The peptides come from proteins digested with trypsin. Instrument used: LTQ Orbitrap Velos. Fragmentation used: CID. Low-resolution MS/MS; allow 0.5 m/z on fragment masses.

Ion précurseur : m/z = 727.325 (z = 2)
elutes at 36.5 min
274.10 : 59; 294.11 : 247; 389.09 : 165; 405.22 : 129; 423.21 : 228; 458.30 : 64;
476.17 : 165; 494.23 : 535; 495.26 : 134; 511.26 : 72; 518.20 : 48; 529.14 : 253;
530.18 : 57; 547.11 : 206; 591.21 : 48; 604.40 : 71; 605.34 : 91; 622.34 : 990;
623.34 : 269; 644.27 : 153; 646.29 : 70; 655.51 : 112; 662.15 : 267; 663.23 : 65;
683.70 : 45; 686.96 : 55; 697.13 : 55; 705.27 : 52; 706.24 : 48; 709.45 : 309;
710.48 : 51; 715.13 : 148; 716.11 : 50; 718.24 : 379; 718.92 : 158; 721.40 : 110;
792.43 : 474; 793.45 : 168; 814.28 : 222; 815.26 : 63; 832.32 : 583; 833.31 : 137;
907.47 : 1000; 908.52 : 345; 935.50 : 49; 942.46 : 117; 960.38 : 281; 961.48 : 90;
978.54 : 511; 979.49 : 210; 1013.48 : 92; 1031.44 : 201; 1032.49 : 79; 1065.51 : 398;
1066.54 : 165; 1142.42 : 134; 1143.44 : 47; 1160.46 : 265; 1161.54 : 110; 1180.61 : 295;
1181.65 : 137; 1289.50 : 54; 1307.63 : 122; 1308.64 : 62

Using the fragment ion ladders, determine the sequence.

With m/z 727.325 and charge 2+, the precursor has a neutral mass of 1452.635 Da.

y series | from C-terminus | start H2O + H+ (19.018):
y2 294.11: +275.09 = a gap (could be F + K/Q, or K/Q + M(+15.99), in either order)
y3 423.21: +129.10 = E
y4 494.23: +71.02 = A
y5 622.34: +128.11 = K/Q
y6 721.40: +99.06 = V
y7 792.43: +71.03 = A
y8 907.47: +115.04 = D
y9 978.54: +71.07 = A
y10 1065.51: +86.97 = S
y11 1180.61: +115.10 = D
From the final y ion to the whole peptide (MH+): 273.03 = a gap (could be S + W, in either order)

b ions in order from the N-terminus, measured from a proton (1.007):
b ion 274.10: +273.09 = a gap (could be S + W, in either order)
b ion 389.09: +114.99 = D
b ion 476.17: +87.08 = S
b ion 547.11: +70.94 = A
b ion 662.15: +115.04 = D
b ion 832.32: +170.17 = a gap (could be A + V, or G + L/I, in either order)
b ion 960.38: +128.06 = K/Q
b ion 1031.44: +71.06 = A
b ion 1160.46: +129.02 = E
b ion 1307.63: +147.17 = F
Delta (MH+ - H2O - last b): 128.00 = K/Q

Together the steps give [273.09 Da]DSADAV(K/Q)AEF(K/Q), with each open stretch written as its mass.

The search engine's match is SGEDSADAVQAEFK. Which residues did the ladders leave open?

273.09 Da is SGE, whose residues add up to 273.096.
Peptide mass: 1452.637 Da (calculated).

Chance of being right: 0.99
Peak identities: 294.11 [y2], 423.21 [y3], 494.23 [y4], 622.34 [y5], 721.40 [y6], 792.43 [y7], 907.47 [y8], 978.54 [y9], 1065.51 [y10], 1180.61 [y11], 655.51 [y12^2], 683.70 [y13^2], 274.10 [b3], 389.09 [b4], 476.17 [b5], 547.11 [b6], 662.15 [b7], 832.32 [b9], 960.38 [b10], 1031.44 [b11], 1160.46 [b12], 1307.63 [b13], 405.22 [y3-H2O], 604.40 [y5-H2O], 605.34 [y5-NH3], 646.29 [y12-H2O^2], 529.14 [b6-H2O], 644.27 [b7-H2O], 814.28 [b9-H2O], 942.46 [b10-H2O], 1013.48 [b11-H2O], 1142.42 [b12-H2O], 1289.50 [b13-H2O], 705.27 [a8], 718.24 [prec-H2O^2], 495.26 [y4+i], 623.34 [y5+i], 663.23 [b7+i], 793.45 [y7+i], 815.26 [b9-H2O+i], 833.31 [b9+i], 908.52 [y8+i], 979.49 [y9+i], 1032.49 [b11+i], 1066.54 [y10+i], 1161.54 [b12+i], 1181.65 [y11+i], 1308.64 [b13+i]